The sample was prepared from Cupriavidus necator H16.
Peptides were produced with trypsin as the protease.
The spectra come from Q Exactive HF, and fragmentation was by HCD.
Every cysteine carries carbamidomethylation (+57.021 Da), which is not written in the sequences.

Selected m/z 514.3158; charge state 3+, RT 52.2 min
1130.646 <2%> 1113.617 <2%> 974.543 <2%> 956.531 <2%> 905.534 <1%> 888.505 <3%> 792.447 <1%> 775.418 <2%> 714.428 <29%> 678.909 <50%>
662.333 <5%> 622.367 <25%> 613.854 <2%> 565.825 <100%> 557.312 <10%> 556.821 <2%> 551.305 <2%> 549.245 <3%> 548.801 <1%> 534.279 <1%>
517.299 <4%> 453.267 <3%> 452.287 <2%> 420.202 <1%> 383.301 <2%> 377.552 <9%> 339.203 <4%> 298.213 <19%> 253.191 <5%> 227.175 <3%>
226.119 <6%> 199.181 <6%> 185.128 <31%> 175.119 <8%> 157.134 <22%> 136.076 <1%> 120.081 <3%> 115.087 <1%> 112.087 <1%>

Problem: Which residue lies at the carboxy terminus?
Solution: Arginine (R)

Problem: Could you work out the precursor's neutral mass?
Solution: Take the m/z, subtract 1.00728, multiply what remains by 3, and you get 1539.926 Da.

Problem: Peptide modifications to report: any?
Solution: Negative.

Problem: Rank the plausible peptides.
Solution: LALLPQLLQGYRR (99%)

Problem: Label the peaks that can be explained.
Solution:
112.087  R-NH3 immonium
136.076  Y immonium
157.134  a2
175.119  y1
185.128  b2
199.181  internal-LL-CO
226.119  internal-PQ
227.175  internal-LL
298.213  b3
339.203  internal-LPQ
452.287  internal-LLPQ
453.267  y7++
517.299  y8++
534.279  y4-NH3
551.305  y4
557.312  y9-NH3++
565.825  y9++
613.854  y10-NH3++
622.367  y10++
662.333  y5-NH3
678.909  y11++
714.428  y12++
775.418  y6-NH3
792.447  y6
888.505  y7-NH3
905.534  y7
1113.617  y9-NH3
1130.646  y9